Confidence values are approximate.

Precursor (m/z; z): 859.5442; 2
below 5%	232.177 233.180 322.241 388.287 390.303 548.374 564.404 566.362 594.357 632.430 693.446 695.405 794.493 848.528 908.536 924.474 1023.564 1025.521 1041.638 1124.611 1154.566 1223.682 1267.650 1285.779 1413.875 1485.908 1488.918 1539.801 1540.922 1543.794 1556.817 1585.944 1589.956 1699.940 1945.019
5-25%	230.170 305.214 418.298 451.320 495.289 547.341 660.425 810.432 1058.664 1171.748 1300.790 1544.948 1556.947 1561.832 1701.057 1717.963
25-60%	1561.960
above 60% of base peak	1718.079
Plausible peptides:
* [+304.2071]-IEIPISGRPK[+304.2071]	99%
Chemical formula: C66[13C]14H138N16[15N]4O20; Monoisotopic mass: 1717.0747 Da; Precursor error: -0.5 ppm; Explained intensity: 51%; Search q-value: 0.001; Protein match: Titin (TTN, A0A9F5I8Y1); Precursor neutral mass: 1717.074 Da
Fragment annotation: precursor = 1718.079; y7 = 1058.664; b2 = 547.341; b3 = 660.425; y9 = 1300.790; b1 = 418.298; y1 = 451.320; y8 = 1171.748; whole tag = 305.214; a1 = 390.303; y2 = 548.374; y7-NH3 = 1041.638; a3 = 632.430; y5 = 848.528

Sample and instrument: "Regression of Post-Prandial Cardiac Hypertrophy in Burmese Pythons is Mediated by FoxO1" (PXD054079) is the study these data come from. The analysed material came from Python bivittatus. Sample conditions: material: heart ventricle tissue; mixed: pooled feeding timepoints (TMT multiplex). Enzyme: trypsin. Tandem mass spectra were obtained on Q Exactive HF-X. Fragment peaks have been charge-reduced to 1+ wherever their charge could be determined.